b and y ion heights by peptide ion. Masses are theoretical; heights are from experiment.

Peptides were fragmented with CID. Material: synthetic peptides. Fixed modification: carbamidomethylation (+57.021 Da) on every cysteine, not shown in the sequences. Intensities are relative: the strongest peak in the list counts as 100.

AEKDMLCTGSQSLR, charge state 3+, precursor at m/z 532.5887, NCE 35
175.119	6	y1
201.087	11	b2
252.150	2	y4++
288.128	8	b5++
288.203	8	y2
295.666	6	y5++
324.177	10	y6++
329.182	3	b3
344.670	15	b6++
374.701	67	y7++
375.235	67	y3
424.686	100	b7++
444.209	3	b4
454.716	65	y8++
475.210	54	b8++
503.294	55	y4
503.720	55	b9++
511.258	11	y9++
547.236	11	b10++
575.249	11	b5
590.326	40	y5
611.266	26	b11++
634.292	4	y11++
647.347	73	y6
654.782	7	b12++
688.333	50	b6
698.340	60	y12++
711.324	12	b13++
748.395	74	y7
762.861	5	y13++
848.364	29	b7
908.425	8	y8
949.412	11	b8
1006.433	4	b9
1021.510	1	y9
1093.465	2	b10

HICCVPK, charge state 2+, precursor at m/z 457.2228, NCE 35
147.113	2	y1
244.166	39	y2
251.150	35	b2
252.136	3	y4++
286.109	1	b4++
332.151	1	y5++
335.644	2	b5++
343.234	3	y3
384.170	1	b6++
388.693	4	y6++
411.181	2	b3
503.265	4	y4
571.212	6	b4
663.295	100	y5
670.280	68	b5
767.333	1	b6
776.379	37	y6

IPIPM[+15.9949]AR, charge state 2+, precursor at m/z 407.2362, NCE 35
175.119	1	y1
211.144	28	b2
245.626	5	y4++
302.168	10	y5++
324.228	17	b3
350.694	100	y6++
393.191	2	y3
421.281	1	b4
490.244	82	y4
568.316	1	b5
603.328	22	y5
639.353	1	b6
700.381	14	y6

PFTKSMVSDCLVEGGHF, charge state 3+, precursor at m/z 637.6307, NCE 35
209.098	1	y4++
245.128	7	b2
281.155	1	b5++
303.145	10	y2
323.153	4	y6++
346.176	7	b3
360.167	4	y3
379.695	1	y7++
396.210	10	b7++
417.188	60	y4
459.711	9	y8++
474.271	9	b4
497.239	27	b9++
517.224	6	y9++
546.231	100	y5
561.303	17	b5
577.254	32	b10++
610.274	20	y11++
633.797	1	b11++
645.299	70	y6
675.794	4	y12++
683.331	30	b12++
692.344	10	b6
747.852	30	b13++
758.383	38	y7
776.363	5	b14++
783.358	5	y14++
791.412	30	b7
804.873	3	b15++
833.882	33	y15++
873.403	11	b16++
878.444	10	b8
907.416	24	y16++
918.414	16	y8
993.471	12	b9
1033.441	7	y9
1120.473	9	y10
1153.502	5	b10
1219.541	1	y11
1266.586	8	b11
1350.582	1	y12
1365.654	1	b12
1437.614	1	y13

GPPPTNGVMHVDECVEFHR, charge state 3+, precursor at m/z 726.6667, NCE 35
230.127	1	y3++
252.134	26	b3
312.178	9	y2
344.182	2	y5++
349.187	4	b4
424.198	5	y6++
450.235	4	b5
459.246	21	y3
488.719	9	y7++
494.737	7	b10++
544.271	11	b11++
546.232	17	y8++
564.278	17	b6
588.289	27	y4
595.767	23	y9++
601.785	10	b12++
621.299	5	b7
664.296	29	y10++
666.306	20	b13++
687.357	33	y5
720.367	10	b8
729.816	6	y11++
746.321	7	b14++
795.856	17	b15++
807.861	100	y13++
847.388	18	y6
851.408	6	b9
933.911	6	b17++
976.431	25	y7
988.467	9	b10
1091.458	23	y8
1190.526	9	y9
1202.562	8	b12
1327.585	3	y10
1331.605	2	b13
1458.625	3	y11

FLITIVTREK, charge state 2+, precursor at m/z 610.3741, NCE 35
261.160	37	b2
276.155	3	y2
316.690	1	y5++
373.232	5	y6++
374.244	8	b3
423.756	15	y7++
432.257	11	y3
475.292	16	b4
480.298	70	y8++
533.304	34	y4
536.840	16	y9++
537.321	16	b9++
588.376	24	b5
632.373	83	y5
687.444	2	b6
745.457	45	y6
788.492	2	b7
846.504	100	y7
944.593	13	b8
959.588	42	y8
1072.672	3	y9
1073.635	18	b9